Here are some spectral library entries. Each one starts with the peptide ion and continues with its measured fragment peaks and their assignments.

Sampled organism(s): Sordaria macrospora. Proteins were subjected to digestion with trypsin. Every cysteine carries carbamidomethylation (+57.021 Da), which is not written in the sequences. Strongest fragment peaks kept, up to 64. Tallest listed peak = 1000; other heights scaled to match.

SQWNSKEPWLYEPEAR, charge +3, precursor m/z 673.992
```
[764.358, 1000] <y6>
[472.252, 844] <y4>
[1160.573, 585] <y9>
[216.098, 472] <b2>
[877.444, 461] <y7>
[204.134, 455]
[159.092, 382] <immonium W>
[1175.549, 377]
[145.097, 366]
[601.294, 357] <y5>
[932.461, 313]
[246.156, 285] <y2>
[503.298, 237]
[317.218, 227]
[173.092, 190]
[1061.504, 165]
[860.390, 151] <b7>
[645.299, 147]
[181.061, 146]
[689.378, 143]
[284.140, 124] <internal PW>
[818.421, 115]
[1290.615, 115]
[903.436, 113]
[1144.525, 103]
[244.092, 98]
[1158.521, 93]
[175.119, 88] <y1>
[1063.519, 86] <y8>
[455.224, 86] <y4-17>
[199.072, 85] <b2-17>
[1257.569, 83]
[742.357, 80]
[1071.492, 77]
[301.802, 76]
[885.451, 72]
[957.439, 69] <b8>
[216.133, 65] <internal SK>
[226.082, 61]
[186.124, 60]
[430.171, 58]
[1127.508, 58]
[1143.513, 58] <b9>
[628.277, 57]
[459.219, 57] <internal NSKE>
[147.113, 55]
[397.226, 54] <internal PWL>
[1289.603, 54] <y10>
[373.170, 53]
[265.119, 52] <internal YE-28>
[583.283, 52] <y5-18>
[627.286, 52]
[236.629, 51] <y4^2+>
[256.143, 50] <internal PW-28>
[1043.479, 50]
[293.113, 50] <internal YE>
[842.368, 49]
[249.161, 48]
[207.113, 46]
[287.136, 43]
[642.235, 41]
[859.337, 41]
[928.432, 39]
[616.250, 39]
```
Match probability: 0.99

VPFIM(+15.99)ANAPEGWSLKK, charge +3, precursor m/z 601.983
```
[944.519, 1000] <y8>
[718.427, 322] <y6>
[518.277, 308]
[574.332, 287]
[789.398, 285] <b7>
[200.139, 250]
[129.102, 244] <y1-18>
[317.174, 194]
[860.431, 191] <b8>
[847.480, 180]
[175.119, 161]
[957.486, 156] <b9>
[201.124, 145]
[169.134, 139] <a2>
[517.270, 137]
[136.076, 120]
[228.134, 115]
[761.425, 114]
[227.102, 114]
[604.315, 113] <b5>
[760.431, 109]
[233.165, 108]
[798.414, 101]
[147.113, 100] <y1>
[832.460, 95]
[186.088, 93]
[201.087, 82]
[275.208, 82] <y2>
[217.134, 81]
[197.129, 79] <b2>
[848.473, 79]
[288.202, 78]
[473.267, 73]
[183.113, 73]
[169.097, 63]
[844.406, 57]
[569.297, 57]
[503.293, 56]
[372.156, 53]
[843.392, 52]
[690.331, 52] <internal PFIM(+15.99)AN>
[345.225, 51]
[245.128, 50]
[238.119, 50]
[675.350, 50] <b6>
[1202.515, 49]
[465.268, 48]
[799.406, 48]
[130.065, 46]
[762.373, 46]
[199.108, 45]
[475.324, 44] <y4>
[719.422, 44]
[975.443, 44]
[219.081, 44]
[1016.561, 43]
[829.454, 43] <y7-18>
[1130.604, 41]
[974.420, 41]
[1151.560, 40]
[199.181, 40]
[1015.530, 40]
[171.113, 38]
[126.477, 37]
```
Match probability: 0.90

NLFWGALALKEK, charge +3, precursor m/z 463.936
```
[829.515, 1000] <y8>
[200.139, 930] <a2>
[120.081, 697] <immonium F>
[175.087, 441]
[129.102, 305] <y1-18>
[159.092, 298] <immonium W>
[588.370, 297] <y5>
[306.160, 262] <internal FW-28>
[183.112, 254]
[701.454, 223] <y6>
[207.113, 217]
[517.337, 212] <y4>
[228.134, 201] <b2>
[404.251, 176] <y3>
[499.787, 141] <y9-17^2+>
[334.156, 134] <internal FW>
[130.065, 134]
[155.118, 130]
[147.113, 127] <y1>
[772.482, 113] <y7>
[508.301, 112] <y9^2+>
[258.145, 108] <y2-18>
[271.144, 104]
[132.081, 103]
[841.510, 103]
[313.187, 100] <internal GALA>
[276.156, 95] <y2>
[415.261, 94] <y8^2+>
[158.060, 94]
[341.149, 90]
[141.102, 82]
[233.165, 79]
[110.071, 78]
[130.087, 75] <y1-17>
[391.176, 62] <internal FWG>
[315.144, 61] <internal WGA>
[242.151, 58] <internal GAL>
[1015.580, 57] <y9>
[683.406, 57]
[581.834, 55] <y10^2+>
[643.368, 49]
[244.108, 47] <internal WG>
[375.201, 46] <b3>
[187.087, 44]
[242.185, 44] <internal LK>
[240.133, 43]
[299.671, 41]
[426.268, 41]
[398.276, 41]
[771.488, 41]
[361.026, 38]
[575.274, 36]
[655.295, 36]
[1415.565, 35]
[672.332, 35]
[1016.600, 31]
[133.052, 31]
[170.060, 29]
[301.793, 29]
[933.164, 29]
[755.427, 29]
[656.374, 28]
[544.322, 28]
[126.471, 28]
```
Match probability: 0.99

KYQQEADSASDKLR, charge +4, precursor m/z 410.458
```
[618.357, 1000] <y5>
[129.102, 969]
[301.800, 664]
[126.428, 421]
[446.229, 351] <y8^2+>
[689.392, 333] <y6>
[416.300, 321] <y3>
[531.326, 302] <y4>
[1684.812, 298]
[776.427, 244] <y7>
[292.165, 228] <b2>
[131.082, 222]
[437.253, 210]
[388.716, 210] <y7^2+>
[936.451, 204]
[345.203, 203] <y6^2+>
[198.507, 192]
[823.967, 190]
[403.199, 171] <b3-17>
[175.119, 163] <y1>
[198.526, 157]
[256.095, 156]
[301.843, 148]
[392.850, 147]
[126.448, 133]
[136.076, 129] <immonium Y>
[205.140, 126]
```
Match probability: 0.99

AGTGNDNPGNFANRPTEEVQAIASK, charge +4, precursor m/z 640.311
```
[1513.792, 1000] <y14>
[305.182, 649] <y3>
[1442.749, 480] <y13>
[489.304, 438] <y5>
[234.145, 420] <y2>
[617.364, 411] <y6>
[612.238, 401] <b7-18>
[888.464, 361]
[831.442, 345]
[630.246, 311] <b7>
[595.213, 308]
[613.224, 295] <b7-17>
[418.265, 290] <y4>
[830.927, 271] <y15^2+>
[269.124, 267] <b4-18>
[600.332, 211] <y6-17>
[887.953, 184] <y16^2+>
[596.199, 175]
[1172.591, 112]
[916.964, 97]
[1025.505, 95]
[798.375, 93]
[578.188, 91]
[757.902, 90]
[498.195, 85] <b6-18>
[197.512, 81]
[1214.554, 79]
[1280.690, 74]
[784.305, 73]
[516.204, 71] <b6>
[964.986, 70] <y18^2+>
[1281.675, 69]
[864.318, 69]
[1197.527, 69]
[965.501, 67]
[898.370, 66] <b10>
[1213.531, 64]
[716.426, 62] <y7>
[1096.542, 62]
[1540.625, 59]
[384.151, 58] <b5-17>
[230.113, 58] <b3>
[481.164, 57]
[955.469, 54]
[216.135, 51] <y2-18>
[748.385, 51] <y14-18^2+>
[184.106, 49]
[727.325, 48]
[619.199, 42]
[383.169, 41] <b5-18>
[525.153, 39]
[199.109, 37] <internal PT>
[388.146, 37] <internal TGND>
[217.588, 36]
[276.501, 35]
[230.079, 34] <internal ND>
[191.119, 34]
[197.492, 33]
[375.147, 33]
```
Match probability: 0.99